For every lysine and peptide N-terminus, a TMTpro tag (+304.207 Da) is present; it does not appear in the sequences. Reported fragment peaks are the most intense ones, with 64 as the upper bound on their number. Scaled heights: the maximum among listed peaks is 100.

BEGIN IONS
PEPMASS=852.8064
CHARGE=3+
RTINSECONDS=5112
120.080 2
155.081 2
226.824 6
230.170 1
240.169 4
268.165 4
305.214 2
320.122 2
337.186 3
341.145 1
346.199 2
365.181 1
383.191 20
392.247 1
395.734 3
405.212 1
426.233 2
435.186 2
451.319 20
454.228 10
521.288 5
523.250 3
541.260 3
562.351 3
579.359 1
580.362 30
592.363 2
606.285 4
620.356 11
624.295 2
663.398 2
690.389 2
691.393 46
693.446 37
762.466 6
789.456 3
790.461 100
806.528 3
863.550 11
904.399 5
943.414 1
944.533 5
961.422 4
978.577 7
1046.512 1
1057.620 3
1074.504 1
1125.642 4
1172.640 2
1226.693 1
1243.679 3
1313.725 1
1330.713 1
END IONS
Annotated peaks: immonium F = 120.08 | int. PG = 155.08 | int. AVP = 268.17 | intact tag = 305.21 | int. FDG = 320.12 | int. PGID = 383.19 | b1 = 392.25 | y1 = 451.32 | int. PGIDA = 454.23 | b2 = 521.29 | int. PGIDAS = 541.26 | y2-H2O = 562.35 | y2 = 580.36 | a3 = 592.36 | b3 = 620.36 | a4 = 663.40 | b4 = 691.39 | y3 = 693.45 | a5 = 762.47 | b5 = 790.46 | y4 = 806.53 | y5 = 863.55 | b7 = 944.53 | y6 = 978.58 | b8 = 1057.62 | y7 = 1125.64 | b9 = 1172.64 | y8 = 1226.69 | b10 = 1243.68 | y9 = 1313.73 | b11 = 1330.71
Best hit: SEVAVPGIDASTFDGIIQ(deam)K
Assignment confidence: confident
Elemental formula: C102[13C]14H188N22[15N]4O37
Mass error: -0.2 ppm
Intensity explained: 87%
Bonds covered: 17 of 18

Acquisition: Proteolysis: trypsin. Instrument for these spectra: Orbitrap Fusion Lumos.